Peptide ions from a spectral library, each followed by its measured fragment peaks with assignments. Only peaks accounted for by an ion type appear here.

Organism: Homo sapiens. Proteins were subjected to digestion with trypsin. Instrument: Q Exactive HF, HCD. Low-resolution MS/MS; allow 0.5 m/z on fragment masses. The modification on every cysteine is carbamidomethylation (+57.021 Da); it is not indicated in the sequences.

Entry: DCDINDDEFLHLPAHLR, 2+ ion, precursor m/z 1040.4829
175.2 33 y1
258.0 10 b2-H2O
276.2 21 b2
288.2 15 y2
373.2 11 b3-H2O
391.1 46 b3
408.2 13 y3-NH3
425.2 16 y3
476.2 13 a4
496.4 13 y4
504.2 11 b4
576.3 18 y5-NH3
593.3 100 y5
594.3 9 y5 iso1
706.4 39 y6
843.5 38 y7
956.5 24 y8
1103.6 20 y9
1232.7 15 y10
1347.7 10 y11
1462.8 9 y12
Chance of being right: 99%